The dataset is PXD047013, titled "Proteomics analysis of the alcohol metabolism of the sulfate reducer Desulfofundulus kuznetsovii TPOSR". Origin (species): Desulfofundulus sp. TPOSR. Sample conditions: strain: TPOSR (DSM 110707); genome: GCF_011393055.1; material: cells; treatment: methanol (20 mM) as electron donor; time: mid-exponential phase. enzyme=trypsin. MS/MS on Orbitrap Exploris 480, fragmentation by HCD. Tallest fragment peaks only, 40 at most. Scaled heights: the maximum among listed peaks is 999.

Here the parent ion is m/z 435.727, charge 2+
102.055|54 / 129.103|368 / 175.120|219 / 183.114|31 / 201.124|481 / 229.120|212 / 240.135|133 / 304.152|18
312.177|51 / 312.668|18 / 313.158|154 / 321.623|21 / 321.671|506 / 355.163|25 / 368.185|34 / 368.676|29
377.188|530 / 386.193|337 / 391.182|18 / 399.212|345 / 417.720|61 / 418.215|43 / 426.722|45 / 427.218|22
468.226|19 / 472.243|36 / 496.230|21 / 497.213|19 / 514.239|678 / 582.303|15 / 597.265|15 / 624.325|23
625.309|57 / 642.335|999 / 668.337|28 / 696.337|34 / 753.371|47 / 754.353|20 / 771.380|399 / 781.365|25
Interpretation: VEKDSHR [very strong]
Bond coverage: 6 of 6
Measured neutral mass: 869.439 Da
Cleavage: one end was not made by the enzyme
Residues whose order the peaks leave open: none
Peak annotations: 175.120 is y1 | 312.177 is y2 | 399.212 is y3 | 514.239 is y4 | 642.335 is y5 | 321.671 is y5++ | 771.380 is y6 | 386.193 is y6++ | 229.120 is b2 | 472.243 is b4 | 696.337 is b6 | 496.230 is y4-H2O | 497.213 is y4-NH3 | 624.325 is y5-H2O | 625.309 is y5-NH3 | 312.668 is y5-H2O++ | 313.158 is y5-NH3++ | 753.371 is y6-H2O | 754.353 is y6-NH3 | 377.188 is y6-H2O++ | 201.124 is a2 | 668.337 is a6 | 426.722 is parent-H2O++ | 427.218 is parent-NH3++ | 468.226 is KDSH internal | 102.055 is imm. E